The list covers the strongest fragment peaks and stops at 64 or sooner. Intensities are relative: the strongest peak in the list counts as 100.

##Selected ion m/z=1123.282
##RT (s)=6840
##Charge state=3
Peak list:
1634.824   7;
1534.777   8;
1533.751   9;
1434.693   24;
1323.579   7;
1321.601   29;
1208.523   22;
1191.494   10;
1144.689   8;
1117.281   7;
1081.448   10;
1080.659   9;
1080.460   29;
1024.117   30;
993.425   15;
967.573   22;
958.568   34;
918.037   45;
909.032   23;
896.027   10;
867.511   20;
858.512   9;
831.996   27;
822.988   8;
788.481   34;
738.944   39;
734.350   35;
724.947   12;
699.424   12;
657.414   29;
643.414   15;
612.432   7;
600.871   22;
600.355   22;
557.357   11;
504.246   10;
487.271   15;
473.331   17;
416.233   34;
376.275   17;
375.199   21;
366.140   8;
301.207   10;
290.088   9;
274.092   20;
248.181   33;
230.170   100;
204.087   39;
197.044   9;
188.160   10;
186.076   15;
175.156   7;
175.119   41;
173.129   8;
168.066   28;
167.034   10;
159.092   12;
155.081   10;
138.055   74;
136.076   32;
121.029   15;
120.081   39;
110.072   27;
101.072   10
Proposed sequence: [TMT6plex]-ADALVGK[TMT6plex]SIYVSATVILQSGSDMVEAER
Conf.: 99%
Molecular formula: C141[13C]8H249N35[15N]2O48S; Monoisotopic mass: 3366.8111 Da; Share of listed intensity explained: 64%; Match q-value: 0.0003; Protein match: Complement C3 (C3, Q2UVX4); Protein positions: 315-342; Precursor neutral mass: 3366.824 Da; Stretches of unproven order: G6-K7, G20-D22, M23-V24, A26-E27
Assignments: 101.072 -> Q immonium | 136.076 -> Y immonium | 175.119 -> y1 | 230.170 -> whole tag | 301.207 -> b1 | 375.199 -> y3 | 416.233 -> b2 | 487.271 -> b3 | 504.246 -> y4 | 557.357 -> b7++ | 600.355 -> b4 | 600.871 -> b8++ | 657.414 -> b9++ | 699.424 -> b5 | 734.350 -> y6 | 738.944 -> b10++ | 788.481 -> b11++ | 822.988 -> b12-H2O++ | 831.996 -> b12++ | 858.512 -> b13-H2O++ | 867.511 -> b13++ | 909.032 -> b14-H2O++ | 918.037 -> b14++ | 958.568 -> b15-H2O++ | 967.573 -> b15++ | 993.425 -> y9 | 1024.117 -> b16++ | 1080.460 -> y10 | 1080.659 -> b17++ | 1117.281 -> parent-H2O+++ | 1144.689 -> b18++ | 1191.494 -> y11-NH3 | 1208.523 -> y11 | 1321.601 -> y12 | 1434.693 -> y13 | 1533.751 -> y14

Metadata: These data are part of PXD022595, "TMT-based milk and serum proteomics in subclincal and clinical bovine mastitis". The material is from Bos taurus. Recorded for this sample: material: serum. Peptides were produced with trypsin as the protease. Acquisition was done on Q Exactive.